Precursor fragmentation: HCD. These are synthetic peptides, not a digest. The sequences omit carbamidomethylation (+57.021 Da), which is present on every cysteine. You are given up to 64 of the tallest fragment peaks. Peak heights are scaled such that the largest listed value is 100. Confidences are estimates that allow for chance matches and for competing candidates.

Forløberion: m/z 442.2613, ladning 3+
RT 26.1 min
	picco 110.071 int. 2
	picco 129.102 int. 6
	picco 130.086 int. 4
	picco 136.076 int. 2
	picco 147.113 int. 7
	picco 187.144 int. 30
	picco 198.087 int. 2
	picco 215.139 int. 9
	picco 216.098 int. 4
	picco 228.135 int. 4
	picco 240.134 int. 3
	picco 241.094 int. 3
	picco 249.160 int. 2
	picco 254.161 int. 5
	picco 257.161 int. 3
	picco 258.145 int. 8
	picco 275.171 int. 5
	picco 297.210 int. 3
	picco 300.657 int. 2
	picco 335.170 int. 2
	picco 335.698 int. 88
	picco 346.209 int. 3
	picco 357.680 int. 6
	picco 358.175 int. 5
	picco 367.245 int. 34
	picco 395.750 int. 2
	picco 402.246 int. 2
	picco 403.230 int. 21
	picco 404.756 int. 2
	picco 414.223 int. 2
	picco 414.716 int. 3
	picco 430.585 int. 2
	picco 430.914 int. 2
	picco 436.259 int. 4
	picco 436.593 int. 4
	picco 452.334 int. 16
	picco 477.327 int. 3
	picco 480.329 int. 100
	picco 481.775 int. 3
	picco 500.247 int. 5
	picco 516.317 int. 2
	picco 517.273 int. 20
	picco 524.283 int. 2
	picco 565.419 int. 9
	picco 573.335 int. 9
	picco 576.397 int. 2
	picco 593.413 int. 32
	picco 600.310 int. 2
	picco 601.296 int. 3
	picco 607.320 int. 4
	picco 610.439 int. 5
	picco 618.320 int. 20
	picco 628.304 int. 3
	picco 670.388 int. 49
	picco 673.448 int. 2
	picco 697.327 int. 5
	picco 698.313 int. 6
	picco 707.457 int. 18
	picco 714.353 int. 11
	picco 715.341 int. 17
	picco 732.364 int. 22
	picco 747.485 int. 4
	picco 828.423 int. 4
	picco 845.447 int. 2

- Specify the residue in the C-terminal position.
  That is lysine (K).

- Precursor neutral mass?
  1323.762 Da, where the mass equals 3 times (m/z − 1.00728).

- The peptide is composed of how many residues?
  A total of 12 residues.

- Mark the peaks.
  y1 +K at 147.113, y2 +Q at 275.171, y3 +A at 346.209, y4 +G at 403.230, y5 +N at 517.273, y6 +T at 618.320, y7 +N at 732.364, y8 +L at 845.447, b2 +RP at 254.161, b3 +L at 367.245, b4 +L at 480.329, b5 +L at 593.413, b5^2 at 297.210, b6 +N at 707.457, b7^2 +T at 404.756, y1-H2O at 129.102, y1-NH3 at 130.086, y2-H2O at 257.161, y2-NH3 at 258.145, y5-NH3 at 500.247, y6-H2O at 600.310, y6-NH3 at 601.296, y6-H2O^2 at 300.657, y7-H2O at 714.353, y7-NH3 at 715.341, y7-H2O^2 at 357.680, y7-NH3^2 at 358.175, y8-NH3 at 828.423, y8-H2O^2 at 414.223, y8-NH3^2 at 414.716, b7-H2O^2 at 395.750, b9-NH3^2 at 481.775, a4 at 452.334, a5 at 565.419, prec-H2O^3 at 436.259, int(NT-H2O) at 198.087, int(NT) at 216.098, int(LN) at 228.135, prec-H2O^3 13C at 436.593

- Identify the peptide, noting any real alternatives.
  1. RPLLLNTNGAQK (almost certain, 99%)

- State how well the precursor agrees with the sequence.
  The calculated m/z equals 442.2614; accordingly, the error equals -0.2 ppm.

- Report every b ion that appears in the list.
  b2, b3, b4, b5, b6 and b7.

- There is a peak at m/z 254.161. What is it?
  For m/z 254.161, the assignment is b2: the first 2 residues (RP), charge 1+.